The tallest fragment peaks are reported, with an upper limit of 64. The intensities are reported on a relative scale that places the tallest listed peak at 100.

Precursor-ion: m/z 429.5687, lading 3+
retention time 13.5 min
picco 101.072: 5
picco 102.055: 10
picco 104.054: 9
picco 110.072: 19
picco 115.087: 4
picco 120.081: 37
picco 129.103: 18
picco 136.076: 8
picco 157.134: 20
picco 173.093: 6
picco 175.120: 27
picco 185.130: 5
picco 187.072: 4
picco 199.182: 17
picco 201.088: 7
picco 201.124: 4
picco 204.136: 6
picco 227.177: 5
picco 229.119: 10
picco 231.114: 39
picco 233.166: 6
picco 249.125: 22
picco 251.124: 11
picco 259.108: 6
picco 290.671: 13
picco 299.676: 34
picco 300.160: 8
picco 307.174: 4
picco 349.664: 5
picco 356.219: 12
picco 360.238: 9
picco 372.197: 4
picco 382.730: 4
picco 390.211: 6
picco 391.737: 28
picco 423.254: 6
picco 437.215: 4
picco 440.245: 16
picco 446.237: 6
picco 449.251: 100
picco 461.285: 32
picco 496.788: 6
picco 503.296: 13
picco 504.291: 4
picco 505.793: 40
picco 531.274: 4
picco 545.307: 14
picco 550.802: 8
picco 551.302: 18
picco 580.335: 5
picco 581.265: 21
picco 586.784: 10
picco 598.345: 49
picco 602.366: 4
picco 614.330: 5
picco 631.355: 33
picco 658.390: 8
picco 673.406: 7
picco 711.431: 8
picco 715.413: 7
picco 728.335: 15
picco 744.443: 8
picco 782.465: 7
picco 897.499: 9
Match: EFIDAIHTGKR (confident)
Formula: C57H91N17O17; Calculated mass: 1285.6779 Da; Share of listed intensity explained: 61%; From protein: Flagellar Assembly Protein A N-terminal region domain-containing protein (DEACI_0234, A0A8S0WHV0); Protein positions: 502-512; Precursor neutral mass: 1285.684 Da; Residues whose order the peaks leave open: E1-F2, G9-K10
Identified fragments:
mz,ion
175.120,y1
360.238,y3
461.285,y4
598.345,y5
299.676,y5++
711.431,y6
356.219,y6++
782.465,y7
391.737,y7++
897.499,y8
449.251,y8++
505.793,y9++
580.335,y5-H2O
290.671,y5-H2O++
382.730,y7-H2O++
440.245,y8-H2O++
496.788,y9-H2O++
259.108,b2-H2O
372.197,b3-H2O
102.055,a1
249.125,a2
157.134,int. AI-CO
185.130,int. AI
187.072,int. DA
201.124,int. ID-CO
229.119,int. ID
437.215,int. DAIH
110.072,immonium H
120.081,immonium F

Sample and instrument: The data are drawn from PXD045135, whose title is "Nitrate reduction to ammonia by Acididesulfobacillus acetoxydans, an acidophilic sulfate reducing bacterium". The sample derives from Acididesulfobacillus acetoxydans. The protease here was trypsin. The instrument in this experiment was Orbitrap Exploris 480; ions were fragmented by HCD.